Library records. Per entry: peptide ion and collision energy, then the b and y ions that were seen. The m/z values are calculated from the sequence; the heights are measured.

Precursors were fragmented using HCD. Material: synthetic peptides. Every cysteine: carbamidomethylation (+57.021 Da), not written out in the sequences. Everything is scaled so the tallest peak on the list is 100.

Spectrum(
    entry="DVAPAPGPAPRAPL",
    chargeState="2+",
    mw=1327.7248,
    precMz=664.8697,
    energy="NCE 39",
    msms=[(132.102,1,"y1+"),(215.103,50,"b2+"),(229.155,10,"y2+"),(286.140,13,"b3+"),(300.192,3,"y3+"),(361.221,33,"y7++"),(383.193,9,"b4+"),(389.732,6,"y8++"),(438.259,42,"y9++"),(454.230,1,"b5+"),(456.293,1,"y4+"),(473.777,2,"y10++"),(522.303,1,"y11++"),(550.796,1,"b12++"),(553.346,53,"y5+"),(624.383,12,"y6+"),(721.436,39,"y7+"),(778.457,61,"y8+"),(875.510,100,"y9+"),(946.547,16,"y10+"),(1029.548,1,"b11+"),(1043.600,36,"y11+"),(1114.637,3,"y12+")]
)

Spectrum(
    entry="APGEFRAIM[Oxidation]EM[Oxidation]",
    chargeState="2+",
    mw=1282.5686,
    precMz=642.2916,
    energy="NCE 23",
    msms=[(166.053,17,"y1+"),(169.097,10,"b2+"),(226.119,2,"b3+"),(295.096,13,"y2+"),(355.161,13,"b4+"),(442.131,26,"y3+"),(495.247,5,"b9++"),(502.230,3,"b5+"),(555.215,4,"y4+"),(558.247,7,"y9++"),(559.769,20,"b10++"),(606.773,100,"y10++"),(626.252,5,"y5+"),(658.331,6,"b6+"),(729.368,4,"b7+"),(782.354,8,"y6+"),(842.452,29,"b8+"),(929.422,19,"y7+"),(989.487,23,"b9+"),(1058.464,4,"y8+"),(1115.486,27,"y9+"),(1118.530,16,"b10+"),(1212.539,2,"y10+")]
)

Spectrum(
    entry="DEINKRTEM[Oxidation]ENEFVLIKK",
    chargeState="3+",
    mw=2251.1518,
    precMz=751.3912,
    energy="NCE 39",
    msms=[(147.113,86,"y1+"),(245.077,100,"b2+"),(275.208,77,"y2+"),(358.161,10,"b3+"),(388.292,17,"y3+"),(501.376,10,"y4+"),(600.444,6,"y5+"),(631.788,6,"b10++"),(688.809,15,"b11++"),(753.330,26,"b12++"),(826.865,10,"b13++")]
)

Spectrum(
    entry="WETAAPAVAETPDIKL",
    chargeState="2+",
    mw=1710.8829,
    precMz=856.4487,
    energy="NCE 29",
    msms=[(260.197,14,"y2+"),(316.129,35,"b2+"),(373.281,9,"y3+"),(417.177,17,"b3+"),(488.214,7,"b4+"),(488.308,1,"y4+"),(493.282,1,"y9++"),(559.251,18,"b5+"),(577.327,11,"y11++"),(585.361,35,"y5+"),(612.845,2,"y12++"),(656.304,1,"b6+"),(686.408,14,"y6+"),(727.341,1,"b7+"),(815.451,6,"y7+"),(826.409,2,"b8+"),(886.488,18,"y8+"),(985.556,7,"y9+"),(1056.594,5,"y10+"),(1153.646,100,"y11+"),(1224.683,19,"y12+"),(1295.721,10,"y13+"),(1396.768,17,"y14+"),(1525.811,2,"y15+")]
)

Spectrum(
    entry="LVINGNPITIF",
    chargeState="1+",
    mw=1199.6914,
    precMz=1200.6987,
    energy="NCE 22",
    msms=[(213.160,1,"b2+"),(326.244,1,"b3+"),(380.218,2,"y3+"),(440.287,2,"b4+"),(497.308,3,"b5+"),(590.355,85,"y5+"),(611.351,47,"b6+"),(704.398,7,"y6+"),(708.404,14,"b7+"),(761.419,5,"y7+"),(821.488,52,"b8+"),(875.462,11,"y8+"),(922.536,60,"b9+"),(988.546,17,"y9+"),(1035.620,100,"b10+")]
)

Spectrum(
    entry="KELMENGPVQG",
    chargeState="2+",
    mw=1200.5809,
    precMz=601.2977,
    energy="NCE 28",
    msms=[(204.098,66,"y2+"),(258.145,4,"b2+"),(303.166,4,"y3+"),(371.229,18,"b3+"),(373.181,4,"b6++"),(400.219,7,"y4+"),(401.692,14,"b7++"),(450.218,21,"b8++"),(457.241,8,"y5+"),(499.752,9,"b9++"),(502.269,17,"b4+"),(563.782,9,"b10++"),(571.283,5,"y6+"),(631.312,17,"b5+"),(745.355,10,"b6+"),(802.376,54,"b7+"),(831.367,4,"y8+"),(899.429,4,"b8+"),(998.498,100,"b9+")]
)

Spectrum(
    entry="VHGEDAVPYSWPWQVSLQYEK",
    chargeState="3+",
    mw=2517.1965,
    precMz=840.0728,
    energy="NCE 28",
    msms=[(147.113,12,"y1+"),(276.155,5,"y2+"),(284.142,24,"y4++"),(403.196,12,"b8++"),(439.219,11,"y3+"),(528.243,5,"b10++"),(567.277,13,"y4+"),(621.283,5,"b11++"),(639.330,100,"y10++"),(669.809,6,"b12++"),(680.361,12,"y5+"),(708.331,41,"b7+"),(732.370,14,"y11++"),(767.393,47,"y6+"),(805.384,5,"b8+"),(866.462,37,"y7+"),(968.447,22,"b9+"),(994.520,30,"y8+"),(1055.479,31,"b10+"),(1180.600,24,"y9+"),(1241.559,37,"b11+"),(1277.652,67,"y10+")]
)

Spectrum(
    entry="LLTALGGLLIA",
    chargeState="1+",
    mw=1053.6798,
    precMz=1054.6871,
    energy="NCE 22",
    msms=[(399.260,2,"b4+"),(512.344,7,"b5+"),(543.350,5,"y6+"),(569.366,6,"b6+"),(626.387,26,"b7+"),(656.434,5,"y7+"),(727.471,2,"y8+"),(739.471,77,"b8+"),(852.555,100,"b9+"),(965.639,64,"b10+")]
)

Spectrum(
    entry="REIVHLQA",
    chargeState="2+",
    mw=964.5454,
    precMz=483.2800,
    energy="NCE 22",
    msms=[(218.114,19,"y2+"),(318.185,10,"b5++"),(331.198,9,"y3+"),(374.727,15,"b6++"),(399.235,1,"b3+"),(438.756,100,"b7++"),(468.257,5,"y4+"),(498.303,7,"b4+"),(567.325,1,"y5+"),(635.362,25,"b5+"),(748.446,34,"b6+")]
)

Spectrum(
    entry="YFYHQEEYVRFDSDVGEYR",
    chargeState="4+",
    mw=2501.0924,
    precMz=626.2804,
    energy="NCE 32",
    msms=[(175.119,12,"y1+"),(262.627,1,"y4++"),(311.139,13,"b2+"),(338.182,62,"y2+"),(434.685,2,"b6++"),(467.225,11,"y3+"),(524.246,100,"y4+"),(611.261,7,"b4+"),(622.289,7,"y10++"),(623.315,34,"y5+"),(627.269,7,"b14+++"),(671.823,10,"y11++"),(676.973,49,"y16+++"),(708.323,2,"b10++"),(731.328,31,"y17+++"),(738.342,2,"y6+"),(739.320,6,"b5+"),(753.355,26,"y12++"),(780.350,29,"y18+++"),(817.876,16,"y13++"),(825.374,11,"y7+"),(839.370,7,"b12++"),(868.362,5,"b6+"),(882.397,26,"y14++"),(882.886,30,"b13++"),(940.400,59,"b14++"),(940.401,59,"y8+"),(946.427,56,"y15++"),(997.405,5,"b7+"),(1014.956,8,"y16++"),(1087.469,2,"y9+")]
)

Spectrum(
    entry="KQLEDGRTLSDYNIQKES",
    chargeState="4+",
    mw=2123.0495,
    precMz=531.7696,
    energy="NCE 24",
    msms=[(106.050,14,"y1+"),(235.092,1,"y2+"),(246.127,3,"y4++"),(250.147,1,"b4++"),(257.161,3,"b2+"),(302.669,10,"y5++"),(307.661,1,"b5++"),(359.690,5,"y6++"),(363.187,19,"y3+"),(370.245,2,"b3+"),(414.222,1,"b7++"),(441.222,2,"y7++"),(464.746,1,"b8++"),(469.569,1,"b12+++"),(491.246,46,"y4+"),(499.287,4,"b4+"),(504.255,1,"y13+++"),(507.583,3,"b13+++"),(521.288,11,"b9++"),(545.278,3,"b14+++"),(564.804,7,"b10++"),(604.330,20,"y5+"),(614.314,9,"b5+"),(622.318,100,"b11++"),(630.662,1,"b16+++"),(673.676,13,"b17+++"),(703.849,41,"b12++"),(718.373,9,"y6+"),(760.871,56,"b13++"),(817.413,6,"b14++"),(881.436,3,"y7+"),(881.442,3,"b15++")]
)

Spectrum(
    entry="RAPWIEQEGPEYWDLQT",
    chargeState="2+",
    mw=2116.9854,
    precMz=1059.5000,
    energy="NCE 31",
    msms=[(120.066,7,"y1+"),(228.146,66,"b2+"),(248.124,64,"y2+"),(361.208,12,"y3+"),(511.278,40,"b4+"),(624.362,91,"b5+"),(647.315,35,"b11++"),(662.314,8,"y5+"),(728.846,22,"b12++"),(753.404,77,"b6+"),(821.886,14,"b13++"),(879.400,17,"b14++"),(881.463,60,"b7+"),(935.942,12,"b15++"),(1010.505,98,"b8+"),(1051.473,11,"y8+"),(1067.527,79,"b9+"),(1108.495,8,"y9+"),(1164.580,9,"b10+"),(1293.622,100,"b11+"),(1456.686,63,"b12+"),(1642.765,15,"b13+"),(1757.792,37,"b14+"),(1870.876,12,"b15+")]
)

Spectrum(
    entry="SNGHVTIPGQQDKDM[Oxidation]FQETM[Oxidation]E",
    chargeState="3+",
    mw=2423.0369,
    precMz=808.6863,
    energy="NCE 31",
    msms=[(148.060,17,"y1+"),(295.096,71,"y2+"),(396.163,49,"b4+"),(495.231,48,"b5+"),(525.186,3,"y4+"),(560.281,3,"b11++"),(596.279,38,"b6+"),(653.245,3,"y5+"),(653.252,3,"y10++"),(709.363,100,"b7+"),(739.355,8,"b14++"),(812.873,14,"b15++"),(858.348,3,"y14++"),(863.437,7,"b9+"),(886.407,14,"b16++"),(950.436,7,"b17++"),(991.496,8,"b10+"),(1014.958,7,"b18++"),(1065.481,3,"b19++"),(1119.554,4,"b11+")]
)